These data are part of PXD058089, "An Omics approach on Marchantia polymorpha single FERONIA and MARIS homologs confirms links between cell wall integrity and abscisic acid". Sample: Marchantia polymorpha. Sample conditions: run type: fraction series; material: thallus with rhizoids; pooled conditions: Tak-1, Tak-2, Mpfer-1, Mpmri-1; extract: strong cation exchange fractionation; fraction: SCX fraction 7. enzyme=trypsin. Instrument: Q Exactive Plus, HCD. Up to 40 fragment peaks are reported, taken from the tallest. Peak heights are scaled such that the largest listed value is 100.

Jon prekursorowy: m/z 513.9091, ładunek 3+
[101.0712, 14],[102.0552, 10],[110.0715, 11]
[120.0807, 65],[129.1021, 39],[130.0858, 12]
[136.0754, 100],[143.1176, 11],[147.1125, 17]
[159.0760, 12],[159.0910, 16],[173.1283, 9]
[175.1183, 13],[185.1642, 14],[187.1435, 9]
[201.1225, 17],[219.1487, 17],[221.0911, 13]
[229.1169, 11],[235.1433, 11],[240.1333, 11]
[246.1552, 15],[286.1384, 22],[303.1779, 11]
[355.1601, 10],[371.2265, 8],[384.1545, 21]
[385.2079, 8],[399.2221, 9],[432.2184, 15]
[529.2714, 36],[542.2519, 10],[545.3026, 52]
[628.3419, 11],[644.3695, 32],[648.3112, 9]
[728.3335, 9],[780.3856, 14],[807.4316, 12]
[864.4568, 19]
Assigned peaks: 101.0712 [Q immonium]; 102.0552 [E immonium]; 110.0715 [H immonium]; 129.1021 [y1-H2O]; 130.0858 [y1-NH3]; 147.1125 [y1]; 159.0910 [W immonium]; 240.1333 [b2]; 355.1601 [b3]; 542.2519 [y4]; 728.3335 [y5]
Top hit: (pyro)-QKDLTDQWEHEK [0.90]
Mods: cyclisation to pyroglutamate on the N-terminus; Theoretical neutral mass: 1538.7001 Da; Error: +3.5 ppm; Share of listed intensity explained: 21%; Cleavages seen: 5 of 11; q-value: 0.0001